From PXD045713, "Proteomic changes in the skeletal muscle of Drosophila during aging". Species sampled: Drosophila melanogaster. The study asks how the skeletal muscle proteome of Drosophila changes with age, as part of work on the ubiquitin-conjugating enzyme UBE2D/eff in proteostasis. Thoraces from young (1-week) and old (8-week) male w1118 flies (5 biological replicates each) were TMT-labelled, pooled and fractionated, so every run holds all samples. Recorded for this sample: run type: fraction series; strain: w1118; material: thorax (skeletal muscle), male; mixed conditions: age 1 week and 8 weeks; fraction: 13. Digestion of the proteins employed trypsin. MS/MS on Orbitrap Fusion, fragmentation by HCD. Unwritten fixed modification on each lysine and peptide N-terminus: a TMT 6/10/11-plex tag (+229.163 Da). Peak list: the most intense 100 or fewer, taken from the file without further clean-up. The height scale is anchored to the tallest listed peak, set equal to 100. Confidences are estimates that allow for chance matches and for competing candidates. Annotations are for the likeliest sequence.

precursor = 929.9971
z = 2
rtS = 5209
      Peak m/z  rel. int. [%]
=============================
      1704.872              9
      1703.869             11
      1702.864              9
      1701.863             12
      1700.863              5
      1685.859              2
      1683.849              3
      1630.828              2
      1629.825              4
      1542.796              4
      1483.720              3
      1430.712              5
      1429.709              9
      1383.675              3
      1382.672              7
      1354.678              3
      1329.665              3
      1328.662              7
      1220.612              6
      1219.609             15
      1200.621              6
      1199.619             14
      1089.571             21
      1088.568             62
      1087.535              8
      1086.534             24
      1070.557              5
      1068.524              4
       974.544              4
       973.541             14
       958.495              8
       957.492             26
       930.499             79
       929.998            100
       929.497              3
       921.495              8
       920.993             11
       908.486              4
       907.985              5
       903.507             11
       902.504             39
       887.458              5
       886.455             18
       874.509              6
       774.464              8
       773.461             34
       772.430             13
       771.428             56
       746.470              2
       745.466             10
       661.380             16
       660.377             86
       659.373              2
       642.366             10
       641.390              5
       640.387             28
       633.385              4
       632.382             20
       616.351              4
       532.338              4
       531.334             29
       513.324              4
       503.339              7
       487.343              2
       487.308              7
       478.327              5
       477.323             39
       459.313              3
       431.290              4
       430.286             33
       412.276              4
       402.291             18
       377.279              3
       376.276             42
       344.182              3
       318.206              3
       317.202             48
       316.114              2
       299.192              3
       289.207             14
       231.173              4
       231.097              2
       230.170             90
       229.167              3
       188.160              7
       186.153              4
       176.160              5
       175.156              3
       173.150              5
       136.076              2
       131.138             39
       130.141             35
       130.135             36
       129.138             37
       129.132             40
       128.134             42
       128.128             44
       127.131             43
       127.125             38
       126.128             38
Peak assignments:
126.128,reporter
127.125,reporter
127.131,reporter
128.128,reporter
128.134,reporter
129.132,reporter
129.138,reporter
130.135,reporter
130.141,reporter
131.138,reporter
136.076,imm(Y)
230.170,cleaved tag
231.097,internal TE
231.173,cleaved tag+i
289.207,a1
316.114,internal EAD
317.202,b1
318.206,b1+i
344.182,internal LTE
376.276,y1
377.279,y1+i
402.291,a2
412.276,b2-H2O
430.286,b2
431.290,b2+i
459.313,y2-H2O
477.323,y2
478.327,y2+i
503.339,a3
513.324,b3-H2O
531.334,b3
532.338,b3+i
632.382,a4
633.385,a4+i
640.387,y3
641.390,y3+i
642.366,b4-H2O
660.377,b4
661.380,b4+i
745.466,a5
746.470,a5+i
771.428,y4
772.430,y4+i
773.461,b5
774.464,b5+i
874.509,a6
886.455,y5
887.458,y5+i
902.504,b6
903.507,b6+i
920.993,precursor-H2O(2+)
921.495,precursor-H2O(2+)+i
929.998,precursor(2+)
930.499,precursor(2+)+i
957.492,y6
958.495,y6+i
973.541,b7
974.544,b7+i
1068.524,y7-H2O
1070.557,b8-H2O
1086.534,y7
1087.535,y7+i
1088.568,b8
1089.571,b8+i
1199.619,y8
1200.621,y8+i
1219.609,b9
1220.612,b9+i
1328.662,y9
1329.665,y9+i
1354.678,a10
1382.672,b10
1383.675,b10+i
1429.709,y10
1430.712,y10+i
1483.720,b11
1542.796,y11
Possible identities: {"SLTEIEADMYTK": "99%"}
Modifications: only the fixed ones
Precursor error: -0.2 ppm
Bonds covered: 11 of 11
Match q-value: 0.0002
Precursor neutral mass: 1857.980 Da
Order taken from the database: none